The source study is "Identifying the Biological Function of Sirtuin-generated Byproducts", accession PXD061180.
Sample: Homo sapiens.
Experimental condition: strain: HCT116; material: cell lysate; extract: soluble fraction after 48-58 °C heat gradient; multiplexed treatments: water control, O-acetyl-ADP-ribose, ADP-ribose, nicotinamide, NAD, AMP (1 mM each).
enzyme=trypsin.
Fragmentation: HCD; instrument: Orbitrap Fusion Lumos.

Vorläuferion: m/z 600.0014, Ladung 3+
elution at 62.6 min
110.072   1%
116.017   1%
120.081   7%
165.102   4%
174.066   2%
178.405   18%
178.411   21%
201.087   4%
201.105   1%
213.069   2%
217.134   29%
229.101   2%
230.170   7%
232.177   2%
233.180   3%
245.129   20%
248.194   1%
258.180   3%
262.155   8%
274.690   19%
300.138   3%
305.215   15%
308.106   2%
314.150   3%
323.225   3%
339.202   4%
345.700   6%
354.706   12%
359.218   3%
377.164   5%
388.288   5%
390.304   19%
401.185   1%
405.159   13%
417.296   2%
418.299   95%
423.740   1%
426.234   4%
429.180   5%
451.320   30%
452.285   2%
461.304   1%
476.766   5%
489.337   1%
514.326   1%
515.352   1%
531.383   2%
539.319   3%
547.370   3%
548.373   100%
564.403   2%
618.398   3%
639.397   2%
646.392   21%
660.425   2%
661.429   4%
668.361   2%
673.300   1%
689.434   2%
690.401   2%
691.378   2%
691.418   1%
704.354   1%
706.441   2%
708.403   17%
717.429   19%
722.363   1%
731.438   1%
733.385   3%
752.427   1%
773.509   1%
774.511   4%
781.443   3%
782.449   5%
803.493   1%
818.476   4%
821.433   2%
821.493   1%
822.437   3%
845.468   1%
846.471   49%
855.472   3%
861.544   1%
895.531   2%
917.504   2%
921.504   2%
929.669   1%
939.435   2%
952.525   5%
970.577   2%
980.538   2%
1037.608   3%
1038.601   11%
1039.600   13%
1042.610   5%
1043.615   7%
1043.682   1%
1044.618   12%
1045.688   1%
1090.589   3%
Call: (+304.21)-IPMAEPFC(+57.02)PK(+304.21) (confidence 0.99)
Modified residues: a TMTpro tag on the N-terminus, carbamidomethylation on C8 and a TMTpro tag on K10
Elemental formula: C70[13C]14H134N14[15N]4O20S2
Monoisotopic mass: 1796.9814 Da
Precursor mass error: +0.5 ppm
Explained intensity: 68%
Bonds covered: 9 of 9
Species: Homo sapiens
Cleavage: one end was not made by the enzyme
Order not fixed by the main ion series: none
Ion assignments: 120.081 -> imm F, 201.087 -> internal AE, 201.105 -> internal PM-CO, 217.134 -> internal PF-CO, 229.101 -> internal PM, 245.129 -> internal PF, 274.690 -> y2(2+), 300.138 -> internal PMA, 305.215 -> tag ion, 308.106 -> internal FC(+57.02), 354.706 -> y3(2+), 390.304 -> a1, 405.159 -> internal PFC(+57.02), 418.299 -> b1, 429.180 -> internal PMAE, 451.320 -> y1, 476.766 -> y5(2+), 515.352 -> b2, 548.373 -> y2, 618.398 -> a3, 646.392 -> b3, 673.300 -> internal PMAEPF, 689.434 -> a4, 691.378 -> y3-NH3, 708.403 -> y3, 717.429 -> b4, 818.476 -> a5, 846.471 -> b5, 855.472 -> y4, 952.525 -> y5, 1090.589 -> b7